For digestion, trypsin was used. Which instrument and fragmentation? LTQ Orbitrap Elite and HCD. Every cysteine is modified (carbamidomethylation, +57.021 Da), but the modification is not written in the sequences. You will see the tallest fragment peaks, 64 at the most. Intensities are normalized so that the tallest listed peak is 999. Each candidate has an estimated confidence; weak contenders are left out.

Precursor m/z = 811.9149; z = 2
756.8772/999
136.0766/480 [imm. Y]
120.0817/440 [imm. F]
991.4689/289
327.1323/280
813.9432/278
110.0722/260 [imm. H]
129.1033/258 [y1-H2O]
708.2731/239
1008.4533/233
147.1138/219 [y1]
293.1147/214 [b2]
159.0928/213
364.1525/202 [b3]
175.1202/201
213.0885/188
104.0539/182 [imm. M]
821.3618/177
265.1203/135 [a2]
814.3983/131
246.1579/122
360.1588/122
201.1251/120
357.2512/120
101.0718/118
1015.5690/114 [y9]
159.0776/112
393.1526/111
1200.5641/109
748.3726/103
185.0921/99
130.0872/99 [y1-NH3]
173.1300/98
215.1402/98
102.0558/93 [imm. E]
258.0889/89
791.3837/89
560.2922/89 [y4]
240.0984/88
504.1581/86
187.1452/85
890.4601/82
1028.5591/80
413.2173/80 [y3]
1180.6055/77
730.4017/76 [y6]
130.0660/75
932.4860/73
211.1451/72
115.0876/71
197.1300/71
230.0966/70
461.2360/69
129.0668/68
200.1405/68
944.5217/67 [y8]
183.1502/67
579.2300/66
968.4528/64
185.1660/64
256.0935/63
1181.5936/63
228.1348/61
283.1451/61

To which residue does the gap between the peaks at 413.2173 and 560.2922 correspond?
They sit 147.0749 apart, and that matches phenylalanine (F) (residue mass 147.0684).

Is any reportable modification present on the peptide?
No modifications to list.

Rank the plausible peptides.
YEAMLATIGLFHEK, fairly confident

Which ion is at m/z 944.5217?
Peak m/z 944.5217 -> y8: the last 8 residues (TIGLFHEK), charge 1+.

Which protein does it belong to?
Tyrosine specific protein phosphatases domain-containing protein (CAALFM_C500750CA, A0A1D8PN11), residues 593 to 606.

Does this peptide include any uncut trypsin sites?
There are none.

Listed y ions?
y1, y3, y4, y6, y8 and y9.